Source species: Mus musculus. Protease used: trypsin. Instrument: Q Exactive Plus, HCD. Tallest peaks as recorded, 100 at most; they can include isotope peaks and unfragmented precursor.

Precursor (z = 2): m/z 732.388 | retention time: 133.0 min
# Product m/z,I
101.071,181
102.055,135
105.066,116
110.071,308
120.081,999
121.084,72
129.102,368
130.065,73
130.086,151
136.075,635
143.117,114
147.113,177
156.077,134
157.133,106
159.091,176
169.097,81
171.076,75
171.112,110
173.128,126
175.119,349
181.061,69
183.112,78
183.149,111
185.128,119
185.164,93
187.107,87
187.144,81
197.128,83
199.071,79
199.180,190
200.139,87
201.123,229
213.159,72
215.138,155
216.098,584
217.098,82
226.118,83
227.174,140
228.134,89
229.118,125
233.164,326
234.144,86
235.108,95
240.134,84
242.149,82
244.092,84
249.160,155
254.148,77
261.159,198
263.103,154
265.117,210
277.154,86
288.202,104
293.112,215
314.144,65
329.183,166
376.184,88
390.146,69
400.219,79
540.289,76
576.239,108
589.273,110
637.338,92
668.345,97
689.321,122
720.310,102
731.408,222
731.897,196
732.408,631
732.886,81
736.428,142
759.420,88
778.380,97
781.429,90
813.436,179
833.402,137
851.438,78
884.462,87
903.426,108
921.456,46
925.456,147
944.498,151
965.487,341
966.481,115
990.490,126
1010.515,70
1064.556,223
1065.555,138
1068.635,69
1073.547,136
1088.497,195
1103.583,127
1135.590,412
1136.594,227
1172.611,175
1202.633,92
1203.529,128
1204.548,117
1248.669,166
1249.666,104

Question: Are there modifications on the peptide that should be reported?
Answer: No reportable modification.

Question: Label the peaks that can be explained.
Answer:
ion	m/z
y1+ +R	175.119
y2+ +L	288.202
y5+ +FMA	637.338
y7+ +DV	851.438
y8+ +N	965.487
y9+ +V	1064.556
y10+ +A	1135.590
y11+ +I	1248.669
b2+ +SQ	216.098
b3+ +I	329.183
b4+ +A	400.219
b2-NH3+	199.071
b10-NH3+	1088.497
Imm-Q	101.071
Imm-F	120.081
Imm-F iso1	121.084
b2+ iso1	217.098
y9+ iso1	1065.555
y10+ iso1	1136.594
y11+ iso1	1249.666

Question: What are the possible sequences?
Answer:
- SQIAVNDVFMALR (confidence 0.99)

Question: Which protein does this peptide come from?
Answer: Sec1 family domain-containing protein 2 (Scfd2, Q8BTY8), residues 533 to 545.